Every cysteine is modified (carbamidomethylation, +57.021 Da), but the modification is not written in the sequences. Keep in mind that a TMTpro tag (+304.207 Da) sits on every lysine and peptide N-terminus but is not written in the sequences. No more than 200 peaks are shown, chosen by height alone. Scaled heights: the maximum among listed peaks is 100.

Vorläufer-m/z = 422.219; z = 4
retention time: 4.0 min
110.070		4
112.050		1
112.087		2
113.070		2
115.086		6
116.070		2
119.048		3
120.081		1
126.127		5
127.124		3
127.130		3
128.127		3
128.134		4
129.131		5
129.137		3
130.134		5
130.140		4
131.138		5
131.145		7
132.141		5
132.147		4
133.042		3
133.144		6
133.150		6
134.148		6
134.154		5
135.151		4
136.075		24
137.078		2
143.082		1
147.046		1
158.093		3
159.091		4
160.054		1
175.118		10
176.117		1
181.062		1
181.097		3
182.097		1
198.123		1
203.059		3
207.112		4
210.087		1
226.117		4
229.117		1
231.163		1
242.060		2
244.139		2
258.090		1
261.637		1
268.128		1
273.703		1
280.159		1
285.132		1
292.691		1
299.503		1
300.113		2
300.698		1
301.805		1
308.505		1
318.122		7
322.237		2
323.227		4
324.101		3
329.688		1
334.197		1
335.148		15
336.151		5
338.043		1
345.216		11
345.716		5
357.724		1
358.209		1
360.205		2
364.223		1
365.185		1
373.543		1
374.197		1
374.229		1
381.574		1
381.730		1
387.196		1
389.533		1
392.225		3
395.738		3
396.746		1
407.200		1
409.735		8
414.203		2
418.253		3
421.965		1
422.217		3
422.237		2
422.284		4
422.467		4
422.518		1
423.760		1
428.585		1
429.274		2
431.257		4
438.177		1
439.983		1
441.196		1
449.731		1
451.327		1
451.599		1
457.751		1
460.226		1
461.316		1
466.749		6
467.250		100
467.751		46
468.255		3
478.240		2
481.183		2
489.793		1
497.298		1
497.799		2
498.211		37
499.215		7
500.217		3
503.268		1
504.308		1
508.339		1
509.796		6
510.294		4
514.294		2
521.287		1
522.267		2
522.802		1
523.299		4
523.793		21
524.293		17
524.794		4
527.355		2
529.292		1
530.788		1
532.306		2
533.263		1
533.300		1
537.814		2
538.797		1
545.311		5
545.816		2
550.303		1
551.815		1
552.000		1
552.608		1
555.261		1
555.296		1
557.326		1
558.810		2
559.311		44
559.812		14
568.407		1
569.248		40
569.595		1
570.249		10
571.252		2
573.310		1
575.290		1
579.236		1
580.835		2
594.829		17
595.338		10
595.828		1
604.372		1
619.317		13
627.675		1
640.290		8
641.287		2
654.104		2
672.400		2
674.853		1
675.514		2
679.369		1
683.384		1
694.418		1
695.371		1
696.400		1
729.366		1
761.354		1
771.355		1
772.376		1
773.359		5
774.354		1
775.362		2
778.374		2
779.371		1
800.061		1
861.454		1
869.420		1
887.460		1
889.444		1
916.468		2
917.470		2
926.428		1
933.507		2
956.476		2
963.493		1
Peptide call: RLDEDLAAYCR
Conf.: confident, 99%
Modified residues: only the fixed ones; Chemical formula: C65[13C]7H117N19[15N]2O23S; Monoisotopic mass: 1684.8527 Da; Bonds covered: 9 of 10; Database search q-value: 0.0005; Protein: 2',3'-cyclic-nucleotide 3'-phosphodiesterase (CNP, P09543); Position in protein: 102-112; Protein's organism: Homo sapiens; Order not fixed by the main ion series: L2-D3
Labelled peaks: y(1) 175.118; y(2) 335.148; y(3) 498.211; y(4) 569.248; y(5) 640.290; b(1) 461.316; b(1)++ 231.163; b(3)++ 345.216; b(4)++ 409.735; b(5)++ 467.250; b(6)++ 523.793; b(7)++ 559.311; b(8)++ 594.829; y(1)-NH3 158.093; y(2)-NH3 318.122; y(3)-NH3 481.183; b(3)-NH3 672.400; b(5)-NH3 916.468; b(7)-H2O++ 550.303; precursor++++ 422.217; internal AA-CO 115.086; internal AA 143.082; internal LD 229.117; internal YC 324.101; immonium R-NH3 112.087; immonium C(cam) 133.042; immonium Y 136.075; tag reporter 126.127; tag reporter 127.124; tag reporter 127.130; tag reporter 128.127; tag reporter 128.134; tag reporter 129.131; tag reporter 129.137; tag reporter 130.134; tag reporter 130.140; tag reporter 131.138; tag reporter 131.145; tag reporter 132.141; tag reporter 132.147; tag reporter 133.144; tag reporter 133.150; tag reporter 134.148; tag reporter 134.154; tag reporter 135.151; immonium Y isotope 137.078; y(2) isotope 336.151; b(3)++ isotope 345.716; precursor++++ isotope 422.467; b(5)++ isotope 467.751; b(5)++ 2nd isotope 468.255; y(3) isotope 499.215; y(3) 2nd isotope 500.217; b(6)++ isotope 524.293; b(6)++ 2nd isotope 524.794; b(7)++ isotope 559.812; y(4) isotope 570.249; y(4) 2nd isotope 571.252; b(5)-NH3 isotope 917.470

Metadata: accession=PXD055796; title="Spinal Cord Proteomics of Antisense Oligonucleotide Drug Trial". The sample under study is from Homo sapiens. Recorded for this sample: run type: fraction series; material: spinal cord tissue; extract: high-pH reversed-phase peptide fraction; fraction: 60. Protease used: trypsin. MS instrument: Orbitrap Astral | fragmentation: HCD.